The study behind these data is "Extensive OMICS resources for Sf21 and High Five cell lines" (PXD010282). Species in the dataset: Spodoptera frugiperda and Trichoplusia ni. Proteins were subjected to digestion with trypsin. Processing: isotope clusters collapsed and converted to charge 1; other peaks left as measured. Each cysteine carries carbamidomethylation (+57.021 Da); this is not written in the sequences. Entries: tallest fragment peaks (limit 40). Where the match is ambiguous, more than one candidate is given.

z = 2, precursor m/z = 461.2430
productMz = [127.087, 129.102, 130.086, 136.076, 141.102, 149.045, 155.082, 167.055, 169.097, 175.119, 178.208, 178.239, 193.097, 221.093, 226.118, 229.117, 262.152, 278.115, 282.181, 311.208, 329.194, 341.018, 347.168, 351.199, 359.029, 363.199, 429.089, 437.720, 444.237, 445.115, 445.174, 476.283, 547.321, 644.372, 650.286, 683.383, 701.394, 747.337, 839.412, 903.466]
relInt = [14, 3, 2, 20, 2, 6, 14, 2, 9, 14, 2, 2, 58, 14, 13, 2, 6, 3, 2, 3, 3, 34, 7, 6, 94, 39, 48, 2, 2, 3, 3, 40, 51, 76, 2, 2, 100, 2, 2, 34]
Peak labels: 175.119 -> y1 +R | 262.152 -> y2 +S | 363.199 -> y3 +T | 476.283 -> y4 +I | 547.321 -> y5 +A | 644.372 -> y6 +P | 701.394 -> y7 +G | 351.199 -> y7^2+ | 221.093 -> b2 +GY | 278.115 -> b3 +G | 683.383 -> y7-18 | 193.097 -> a2 | 127.087 -> internal GP-28 | 141.102 -> internal PA-28 | 155.082 -> internal GP | 169.097 -> internal PA | 226.118 -> internal GPA | 282.181 -> internal PAI | 136.076 -> Imm-Y
Plausible peptides:
1) GYGPAITSR, confident
PTMs: none; Calculated mass: 920.4716 Da; Mass error: -0.1 ppm; Intensity explained: 65%; Cleavages seen: 7 of 8; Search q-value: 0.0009; Precursor neutral mass: 920.471 Da